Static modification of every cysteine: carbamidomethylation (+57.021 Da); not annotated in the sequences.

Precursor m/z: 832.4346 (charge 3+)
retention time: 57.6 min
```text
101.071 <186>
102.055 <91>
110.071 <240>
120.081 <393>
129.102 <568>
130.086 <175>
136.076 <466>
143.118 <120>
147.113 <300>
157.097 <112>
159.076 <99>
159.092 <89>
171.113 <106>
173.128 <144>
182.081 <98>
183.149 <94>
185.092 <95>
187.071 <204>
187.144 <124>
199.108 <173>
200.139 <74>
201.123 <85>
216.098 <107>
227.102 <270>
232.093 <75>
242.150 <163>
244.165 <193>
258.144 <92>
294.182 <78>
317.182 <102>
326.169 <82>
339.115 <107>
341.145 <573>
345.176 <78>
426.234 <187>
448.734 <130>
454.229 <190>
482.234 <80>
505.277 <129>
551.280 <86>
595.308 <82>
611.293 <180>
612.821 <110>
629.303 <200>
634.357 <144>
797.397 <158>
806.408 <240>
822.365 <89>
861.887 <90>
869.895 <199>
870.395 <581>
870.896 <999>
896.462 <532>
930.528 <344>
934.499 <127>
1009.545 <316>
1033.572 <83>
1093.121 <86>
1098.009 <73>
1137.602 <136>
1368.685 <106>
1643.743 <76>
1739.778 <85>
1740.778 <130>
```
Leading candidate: SPTSQEVMFLTIQVKGPTQEFK [fairly high]
Mods: none
Theoretical neutral mass: 2494.2778 Da
Precursor mass error: +1.7 ppm
Backbone bonds with an ion: 7 of 21
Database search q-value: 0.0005
From protein: Alpha-2-macroglobulin (A2M, Q7SIH1)
Precursor neutral mass: 2494.282 Da
Order taken from the database: S1-P2, T3-Q13, G16-T18, Q19-E20
Peak labels: 147.113: y1 | 294.182: y2 | 551.280: y4 | 806.408: y7 | 934.499: y8 | 1033.572: y9 | 185.092: b2 | 129.102: y1-H2O | 130.086: y1-NH3 | 157.097: a2 | 258.144: a3 | 101.071: imm(Q) | 102.055: imm(E) | 120.081: imm(F)

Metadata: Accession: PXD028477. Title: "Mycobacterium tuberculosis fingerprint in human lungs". Species listed for the study: Homo sapiens and Mycobacterium tuberculosis H37Rv. Experimental condition: material: exhaled breath condensate; extract: total protein, trypsin digest. Proteins were digested with trypsin. Acquisition was done on Q Exactive HF-X.